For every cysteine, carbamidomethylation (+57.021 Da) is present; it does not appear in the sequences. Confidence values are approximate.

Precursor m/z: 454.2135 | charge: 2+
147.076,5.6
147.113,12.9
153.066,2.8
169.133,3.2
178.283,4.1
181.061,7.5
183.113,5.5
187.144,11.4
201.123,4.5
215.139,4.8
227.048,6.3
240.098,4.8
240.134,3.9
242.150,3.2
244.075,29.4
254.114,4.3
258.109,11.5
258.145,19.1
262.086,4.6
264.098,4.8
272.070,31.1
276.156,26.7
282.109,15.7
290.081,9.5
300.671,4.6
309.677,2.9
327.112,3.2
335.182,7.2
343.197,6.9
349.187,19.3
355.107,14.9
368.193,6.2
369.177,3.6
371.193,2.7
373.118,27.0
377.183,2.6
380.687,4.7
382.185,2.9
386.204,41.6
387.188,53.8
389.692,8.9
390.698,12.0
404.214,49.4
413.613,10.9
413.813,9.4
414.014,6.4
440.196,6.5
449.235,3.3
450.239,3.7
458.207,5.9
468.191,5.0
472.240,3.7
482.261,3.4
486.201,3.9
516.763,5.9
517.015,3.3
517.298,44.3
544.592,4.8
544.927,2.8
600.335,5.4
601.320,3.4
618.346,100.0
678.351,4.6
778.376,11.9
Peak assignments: y1 = 147.113, y2 = 276.156, y3 = 404.214, y4 = 517.298, y5 = 618.346, y5²⁺ = 309.677, y6 = 778.376, y6²⁺ = 389.692, b2 = 290.081, y2-H2O = 258.145, y3-H2O = 386.204, y3-NH3 = 387.188, y5-H2O = 600.335, y5-NH3 = 601.320, y5-H2O²⁺ = 300.671, y6-H2O²⁺ = 380.687, b2-H2O = 272.070, b3-H2O = 373.118, b4-H2O = 486.201, a2 = 262.086, int TI-CO = 187.144, int TI = 215.139, int QE-H2O = 240.098, int IQ = 242.150, int QE = 258.109, int TIQ = 343.197, int IQE = 371.193, int TIQE = 472.240
Proposed peptide: ECTIQEK
Conf.: 99%
Chemical formula: C36H62N10O15S; Calculated mass: 906.4117 Da; Precursor error: +0.8 ppm; Share of listed intensity explained: 68%; Bonds covered: 6 of 6; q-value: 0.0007; Neutral mass: 906.412 Da; Stretches of unproven order: none

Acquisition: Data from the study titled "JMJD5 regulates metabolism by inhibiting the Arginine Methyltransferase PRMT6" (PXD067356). Organisms in this study: Homo sapiens and Mus musculus. Experimental condition: genotype: JMJD5 catalytically dead mutant. Digestion enzyme: trypsin. Which instrument and fragmentation? Orbitrap Fusion Lumos and HCD.